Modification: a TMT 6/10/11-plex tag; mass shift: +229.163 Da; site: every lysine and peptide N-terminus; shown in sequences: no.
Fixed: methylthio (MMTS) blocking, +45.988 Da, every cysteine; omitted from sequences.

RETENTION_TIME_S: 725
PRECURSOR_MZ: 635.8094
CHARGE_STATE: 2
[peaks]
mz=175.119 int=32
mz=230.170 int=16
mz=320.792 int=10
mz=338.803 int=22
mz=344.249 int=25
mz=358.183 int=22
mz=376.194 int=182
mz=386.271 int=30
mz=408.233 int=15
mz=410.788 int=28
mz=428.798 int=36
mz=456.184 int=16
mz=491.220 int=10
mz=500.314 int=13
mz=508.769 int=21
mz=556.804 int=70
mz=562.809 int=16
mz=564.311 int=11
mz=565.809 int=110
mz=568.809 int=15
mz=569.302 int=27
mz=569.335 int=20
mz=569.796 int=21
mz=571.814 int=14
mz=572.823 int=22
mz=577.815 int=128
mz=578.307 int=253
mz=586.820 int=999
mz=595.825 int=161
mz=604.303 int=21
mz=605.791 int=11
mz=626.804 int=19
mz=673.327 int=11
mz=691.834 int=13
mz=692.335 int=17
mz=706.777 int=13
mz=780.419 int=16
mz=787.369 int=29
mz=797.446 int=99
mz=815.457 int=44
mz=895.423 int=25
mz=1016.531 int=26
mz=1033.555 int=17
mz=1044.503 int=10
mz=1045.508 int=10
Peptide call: RNS[Phospho]LDGGSR
Chance of being right: 99%
Lower-ranked matches: none
PTMs: phosphorylation on S3
Precursor error: +1.0 ppm
Explained intensity: 56%
Cleavages seen: 6 of 8
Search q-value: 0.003
Protein match: Kinesin-like protein KIF1C (Kif1c, O35071)
Organism: Mus musculus
Precursor neutral mass: 1269.604 Da
Order not shown by the fragments: G6-S8
Fragment matches: 175.119 (y1), 376.194 (y4), 491.220 (y5), 604.303 (y6), 386.271 (b1), 500.314 (b2), 895.423 (b5), 358.183 (y4-18), 673.327 (y7-98), 787.369 (y8-98), 569.335 (b3-98), 797.446 (b5-98), 586.820 (precursor-98^2), 626.804 (precursor-18^2), 230.170 (intact tag)

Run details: Material from Mus musculus was analysed. Enzymatic digestion was performed using trypsin. Instrument | Orbitrap Fusion Lumos.